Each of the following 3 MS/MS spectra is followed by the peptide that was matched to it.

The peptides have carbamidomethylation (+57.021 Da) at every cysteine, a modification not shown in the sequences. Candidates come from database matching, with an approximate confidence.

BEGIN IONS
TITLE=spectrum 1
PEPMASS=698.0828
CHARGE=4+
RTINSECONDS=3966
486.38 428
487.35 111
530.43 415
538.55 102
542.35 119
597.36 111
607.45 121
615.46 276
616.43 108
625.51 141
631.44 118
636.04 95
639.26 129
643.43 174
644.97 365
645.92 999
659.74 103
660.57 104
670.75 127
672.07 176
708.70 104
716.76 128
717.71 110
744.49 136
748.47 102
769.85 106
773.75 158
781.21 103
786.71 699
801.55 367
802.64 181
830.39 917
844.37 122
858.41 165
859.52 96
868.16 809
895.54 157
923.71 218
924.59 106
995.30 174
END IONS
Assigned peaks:
* 486.38 = y4
* 487.35 = y4 M+1
* 538.55 = y8 2+
* 542.35 = b5
* 597.36 = y5-H2O
* 615.46 = y5 or a6
* 643.43 = b6
* 773.75 = y12 2+
* 801.55 = y6
* 802.64 = y6 M+1
* 923.71 = y15 2+
* 995.30 = b18 2+
Top candidate: LTVIDTPGFGDQINNENCWEPIEK
Confidence in the match: 90%
Matched intensity: 26%
Bond coverage: 7 of 23

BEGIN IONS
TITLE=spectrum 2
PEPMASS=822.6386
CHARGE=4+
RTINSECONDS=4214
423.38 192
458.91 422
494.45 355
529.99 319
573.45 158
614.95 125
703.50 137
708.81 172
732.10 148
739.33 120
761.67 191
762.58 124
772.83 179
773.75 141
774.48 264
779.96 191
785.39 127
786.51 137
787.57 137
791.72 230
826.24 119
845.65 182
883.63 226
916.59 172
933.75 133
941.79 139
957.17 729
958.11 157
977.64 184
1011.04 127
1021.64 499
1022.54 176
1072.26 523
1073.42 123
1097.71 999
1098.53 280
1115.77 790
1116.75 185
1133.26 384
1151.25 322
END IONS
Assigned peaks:
* 423.38 = b10 2+
* 458.91 = b11 2+
* 494.45 = b12 2+
* 529.99 = b13 2+
* 573.45 = y4
* 703.50 = b8
* 774.48 = b9
* 791.72 = y21 3+
* 845.65 = b10
* 883.63 = b19 2+ or y15 2+
* 916.59 = b11
* 933.75 = y27 3+
* 957.17 = y16 2+
* 1021.64 = y17 2+
* 1072.26 = y18 2+
* 1115.77 = y19 2+
* 1151.25 = y20 2+
Top candidate: ALHPAAAAAAAAASTEFENAESEADFSIHFNR
Confidence in the match: 90%
Matched intensity: 55%
Bond coverage: 11 of 31

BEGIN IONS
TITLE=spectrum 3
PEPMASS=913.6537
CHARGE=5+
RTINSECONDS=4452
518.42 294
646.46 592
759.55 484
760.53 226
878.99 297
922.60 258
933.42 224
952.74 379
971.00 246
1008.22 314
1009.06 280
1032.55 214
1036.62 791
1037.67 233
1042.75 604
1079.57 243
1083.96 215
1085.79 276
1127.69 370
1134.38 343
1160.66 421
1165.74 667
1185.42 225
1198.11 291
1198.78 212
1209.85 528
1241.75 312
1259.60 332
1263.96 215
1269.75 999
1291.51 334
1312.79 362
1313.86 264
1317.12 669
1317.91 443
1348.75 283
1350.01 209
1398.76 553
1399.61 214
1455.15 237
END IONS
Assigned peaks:
* 518.42 = y4
* 646.46 = y5
* 759.55 = y6
* 760.53 = y6 M+1
* 922.60 = y7
* 1036.62 = y8
* 1037.67 = y8 M+1
* 1134.38 = b30 3+
* 1165.74 = y9
* 1198.11 = y29 3+
* 1198.78 = b12-H2O
* 1209.85 = b22 2+
* 1259.60 = b23 2+
* 1269.75 = b33 3+
* 1312.79 = y10
* 1313.86 = y10 M+1
* 1317.12 = b24 2+
* 1350.01 = b35 3+
* 1455.15 = b26 2+
Top candidate: LTIVDAVGFGDQINKDDSYRPIVDYIDTQFENYLQEELK
Confidence in the match: 90%
Matched intensity: 55%
Bond coverage: 12 of 38

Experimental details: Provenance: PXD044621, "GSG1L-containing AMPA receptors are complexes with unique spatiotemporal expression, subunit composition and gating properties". The biological source of the sample is Rattus norvegicus. The study characterises AMPA receptor complexes containing the auxiliary subunit GSG1L in rat brain. GSG1L-containing complexes were affinity purified from solubilized brain membranes of wild-type rats with three anti-GSG1L antibodies, with GSG1L knockout brain as negative control, and co-purified proteins were quantified by LC-MS/MS. Sample details: material: brain membranes; extract: affinity purified protein complexes, in-gel tryptic digest. The proteins were cleaved with trypsin. Mass spectrometer used: LTQ Orbitrap Elite. Expect fragment mass errors of up to 0.5 m/z.